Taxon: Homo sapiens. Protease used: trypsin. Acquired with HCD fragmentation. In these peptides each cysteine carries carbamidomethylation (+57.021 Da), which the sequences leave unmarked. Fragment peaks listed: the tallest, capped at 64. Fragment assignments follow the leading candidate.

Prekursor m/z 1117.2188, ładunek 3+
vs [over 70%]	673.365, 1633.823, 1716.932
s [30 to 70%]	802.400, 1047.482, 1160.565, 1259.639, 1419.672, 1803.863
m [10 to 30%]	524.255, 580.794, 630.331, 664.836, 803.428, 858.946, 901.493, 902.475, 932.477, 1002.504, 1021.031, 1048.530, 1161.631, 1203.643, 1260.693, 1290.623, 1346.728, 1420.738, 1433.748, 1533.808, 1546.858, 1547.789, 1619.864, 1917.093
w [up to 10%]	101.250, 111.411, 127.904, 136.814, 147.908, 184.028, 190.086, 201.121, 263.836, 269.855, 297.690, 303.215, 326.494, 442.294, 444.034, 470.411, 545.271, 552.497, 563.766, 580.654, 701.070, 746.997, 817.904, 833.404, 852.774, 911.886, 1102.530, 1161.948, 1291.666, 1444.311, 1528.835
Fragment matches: y2 +RK at 303.215, y6 at 673.365, y7 +E at 802.400, y12 at 1290.623, y13 +E at 1419.672, y17 at 1803.863, y19^2+ +SL at 1002.504, b7 at 833.404, b8 +V at 932.477, b9 +D at 1047.482, b9^2+ at 524.255, b10 +L at 1160.565, b10^2+ at 580.794, b11 +V at 1259.639, b11^2+ at 630.331, b15 at 1633.823, b12-H2O^2+ at 664.836
Candidates, best first:
1) EAARQNYVDLVSSLSPSLESSSQVEPGTDRK [0.90]
Modified residues: none; Theoretical neutral mass: 3348.6434 Da; Mass error: -2.6 ppm; Bonds covered: 13 of 30; Residues whose order the peaks leave open: E1-Y7, S13-L14, P16-L18, S20-V24, P26-D29, R30-K31